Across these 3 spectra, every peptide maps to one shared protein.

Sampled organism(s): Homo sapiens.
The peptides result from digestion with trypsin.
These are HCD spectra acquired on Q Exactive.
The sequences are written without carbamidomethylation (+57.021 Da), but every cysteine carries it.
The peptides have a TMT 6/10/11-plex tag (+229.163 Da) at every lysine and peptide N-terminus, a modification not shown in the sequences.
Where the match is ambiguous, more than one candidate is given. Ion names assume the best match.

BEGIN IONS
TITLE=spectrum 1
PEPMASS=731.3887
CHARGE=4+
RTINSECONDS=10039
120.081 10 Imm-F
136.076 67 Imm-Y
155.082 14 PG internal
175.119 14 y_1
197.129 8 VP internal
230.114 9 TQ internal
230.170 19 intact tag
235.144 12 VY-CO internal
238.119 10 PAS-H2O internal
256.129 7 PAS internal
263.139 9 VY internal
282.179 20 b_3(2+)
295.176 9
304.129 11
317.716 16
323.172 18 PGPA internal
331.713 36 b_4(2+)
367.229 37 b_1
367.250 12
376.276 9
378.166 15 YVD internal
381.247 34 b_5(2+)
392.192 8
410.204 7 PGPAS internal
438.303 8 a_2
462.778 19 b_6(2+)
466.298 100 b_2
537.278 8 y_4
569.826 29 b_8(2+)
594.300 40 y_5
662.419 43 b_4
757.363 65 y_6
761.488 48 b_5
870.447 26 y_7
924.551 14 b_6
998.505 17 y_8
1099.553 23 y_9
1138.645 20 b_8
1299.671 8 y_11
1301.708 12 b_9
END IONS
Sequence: HVPVVYVDYPGPASLTQIYGTFNR (high, 99%)

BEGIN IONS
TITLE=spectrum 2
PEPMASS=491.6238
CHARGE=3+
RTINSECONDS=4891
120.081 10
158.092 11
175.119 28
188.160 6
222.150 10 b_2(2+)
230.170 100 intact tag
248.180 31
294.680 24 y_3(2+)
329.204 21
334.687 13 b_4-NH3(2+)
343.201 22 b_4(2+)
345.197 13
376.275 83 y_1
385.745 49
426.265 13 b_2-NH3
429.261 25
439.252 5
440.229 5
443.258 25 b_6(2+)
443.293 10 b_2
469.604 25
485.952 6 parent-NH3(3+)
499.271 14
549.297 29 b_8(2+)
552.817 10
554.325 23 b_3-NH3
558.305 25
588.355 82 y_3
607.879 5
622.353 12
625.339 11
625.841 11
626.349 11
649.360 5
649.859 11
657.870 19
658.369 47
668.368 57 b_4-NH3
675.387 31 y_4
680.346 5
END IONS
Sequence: GRQNISPDK (high, 99%)

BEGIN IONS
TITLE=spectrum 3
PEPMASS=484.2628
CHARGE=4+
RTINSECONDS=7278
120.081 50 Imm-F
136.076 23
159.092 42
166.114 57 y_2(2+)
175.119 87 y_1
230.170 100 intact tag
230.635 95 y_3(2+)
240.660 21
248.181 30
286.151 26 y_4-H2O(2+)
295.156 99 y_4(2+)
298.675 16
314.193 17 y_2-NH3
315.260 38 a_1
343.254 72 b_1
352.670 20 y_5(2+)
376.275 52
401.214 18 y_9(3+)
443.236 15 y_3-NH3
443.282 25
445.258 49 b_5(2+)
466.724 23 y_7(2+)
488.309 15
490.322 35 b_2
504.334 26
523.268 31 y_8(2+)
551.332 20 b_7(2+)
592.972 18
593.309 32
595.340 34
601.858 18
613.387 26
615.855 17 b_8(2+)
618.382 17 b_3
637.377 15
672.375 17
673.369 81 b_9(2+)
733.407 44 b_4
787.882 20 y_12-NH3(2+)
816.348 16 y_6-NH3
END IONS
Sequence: LFQDRLVEDEERR (high, 99%)

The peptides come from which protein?
Cytoplasmic dynein 1 heavy chain 1 (DYNC1H1, Q14204).